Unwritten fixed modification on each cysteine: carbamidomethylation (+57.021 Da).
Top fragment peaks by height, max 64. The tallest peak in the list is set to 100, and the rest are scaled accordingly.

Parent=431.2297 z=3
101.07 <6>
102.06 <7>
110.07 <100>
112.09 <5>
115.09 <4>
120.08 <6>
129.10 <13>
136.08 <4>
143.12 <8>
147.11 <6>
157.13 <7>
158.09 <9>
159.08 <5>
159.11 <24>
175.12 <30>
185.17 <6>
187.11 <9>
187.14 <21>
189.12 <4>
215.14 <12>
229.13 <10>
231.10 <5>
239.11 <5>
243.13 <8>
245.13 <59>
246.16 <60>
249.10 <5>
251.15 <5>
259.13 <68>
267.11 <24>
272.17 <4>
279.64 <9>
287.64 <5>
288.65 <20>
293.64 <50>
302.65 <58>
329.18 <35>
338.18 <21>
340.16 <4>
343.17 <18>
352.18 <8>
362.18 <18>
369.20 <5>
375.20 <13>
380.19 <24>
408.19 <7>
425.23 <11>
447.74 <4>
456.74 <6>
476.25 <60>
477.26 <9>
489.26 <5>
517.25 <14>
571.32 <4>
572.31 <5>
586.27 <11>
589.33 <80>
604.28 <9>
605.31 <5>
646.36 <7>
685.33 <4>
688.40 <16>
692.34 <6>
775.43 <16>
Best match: HEIHSVLTEAR [99%]
Modifications: none | Chemical formula: C55H90N18O18 | Monoisotopic mass: 1290.6680 Da | Precursor error: -0.6 ppm | Explained intensity: 78% | Protein match: Acetyl-coenzyme A synthetase (acsA, Q1D984) | Residues: 13-23 | Taxon: Myxococcus xanthus | Neutral mass: 1290.667 Da | Residues the ladder does not order: H1-E2
What each peak is: y1 at 175.12, y2 at 246.16, y3 at 375.20, y4 at 476.25, y5 at 589.33, y6 at 688.40, y7 at 775.43, y8++ at 456.74, b2 at 267.11, b3 at 380.19, b4 at 517.25, b4++ at 259.13, b5 at 604.28, b5++ at 302.65, b6++ at 352.18, y1-NH3 at 158.09, y2-NH3 at 229.13, y5-H2O at 571.32, y5-NH3 at 572.31, y8-H2O++ at 447.74, b2-H2O at 249.10, b3-H2O at 362.18, b5-H2O at 586.27, b5-H2O++ at 293.64, b6-H2O++ at 343.17, a2 at 239.11, a4 at 489.26, precursor-H2O+++ at 425.23, internal SV-CO at 159.11, internal SV at 187.11, internal LT-CO at 187.14, internal LT at 215.14, internal TE at 231.10, internal EI at 243.13, internal IH at 251.15, internal IHS at 338.18, immonium E at 102.06, immonium H at 110.07, immonium R-NH3 at 112.09

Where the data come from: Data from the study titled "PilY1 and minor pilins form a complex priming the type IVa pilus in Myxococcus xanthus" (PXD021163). Organism(s): Myxococcus xanthus DK 1622. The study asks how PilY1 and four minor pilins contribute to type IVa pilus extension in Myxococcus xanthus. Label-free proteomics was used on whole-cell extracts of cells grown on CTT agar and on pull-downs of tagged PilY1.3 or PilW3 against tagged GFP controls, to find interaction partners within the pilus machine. The sample: strain: DK1622 derivative. Proteins were digested with trypsin. The spectra were recorded on Q Exactive.